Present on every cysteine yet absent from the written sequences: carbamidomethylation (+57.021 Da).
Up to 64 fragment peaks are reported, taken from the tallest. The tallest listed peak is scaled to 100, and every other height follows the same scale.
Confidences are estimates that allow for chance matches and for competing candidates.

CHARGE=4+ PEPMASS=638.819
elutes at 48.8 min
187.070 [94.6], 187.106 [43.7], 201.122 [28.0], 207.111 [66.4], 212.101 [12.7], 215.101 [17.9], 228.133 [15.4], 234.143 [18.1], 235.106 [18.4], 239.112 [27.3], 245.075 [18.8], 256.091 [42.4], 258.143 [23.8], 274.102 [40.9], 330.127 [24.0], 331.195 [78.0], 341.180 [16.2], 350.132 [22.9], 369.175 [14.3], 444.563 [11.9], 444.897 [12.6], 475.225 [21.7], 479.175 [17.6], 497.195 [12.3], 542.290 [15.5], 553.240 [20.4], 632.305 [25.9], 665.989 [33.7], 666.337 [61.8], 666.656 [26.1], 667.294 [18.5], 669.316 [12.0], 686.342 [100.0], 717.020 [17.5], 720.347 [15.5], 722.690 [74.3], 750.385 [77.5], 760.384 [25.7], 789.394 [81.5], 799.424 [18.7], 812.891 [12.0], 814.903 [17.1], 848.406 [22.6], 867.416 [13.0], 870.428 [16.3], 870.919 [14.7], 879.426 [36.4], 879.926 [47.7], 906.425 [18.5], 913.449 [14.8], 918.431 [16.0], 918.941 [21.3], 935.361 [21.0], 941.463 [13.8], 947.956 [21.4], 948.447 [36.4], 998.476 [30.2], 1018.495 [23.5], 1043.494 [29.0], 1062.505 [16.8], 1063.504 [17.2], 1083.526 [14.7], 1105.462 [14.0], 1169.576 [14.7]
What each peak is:
234.143,y(2) +SK
331.195,y(3) +P
542.290,y(5) +PN
941.463,y(9)
666.337,y(12)++ +PHR
444.563,y(12)+++
750.385,y(14)++ +PA
814.903,y(15)++ +E
879.426,y(16)++ +E
947.956,y(17)++ +H
632.305,y(17)+++
998.476,y(18)++ +T
665.989,y(18)+++
1083.526,y(20)++ +GI
722.690,y(20)+++
760.384,y(21)+++ +L
789.394,y(22)+++ +S
187.070,b(2) +GE
274.102,b(3) +S
870.428,y(16)-H2O++
870.919,y(16)-NH3++
256.091,b(3)-H2O
369.175,b(4)-H2O
906.425,b(9)-H2O
201.122,SL internal
212.101,NP internal
239.112,TH internal
258.143,SLG internal
497.195,THEE internal
444.897,y(12)+++ isotope
879.926,y(16)++ isotope
Candidate: GESLGITHEEPAPHRPTSNPNPSK, 0.99
Modified residues: none
Formula: C108H170N34O38
Matched intensity: 57%
Bond coverage: 13 of 23
Order not fixed by the main ion series: G1-E2, G5-I6, P11-A12, P13-R15, P16-N19, P20-N21, S23-K24
Probably co-isolated: SFDELPENAQK (2+, m/z 639.30): b(2) 235.106, b(3) 350.132, b(4) 479.175, y(6) 686.342, y(7) 799.424, y(9) 1043.494

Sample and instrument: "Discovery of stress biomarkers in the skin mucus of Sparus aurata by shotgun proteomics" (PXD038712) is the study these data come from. Source species: Sparus aurata. Sample conditions: material: skin mucus; treatment: hypoxia. Digestion: trypsin. The instrument used was Q Exactive.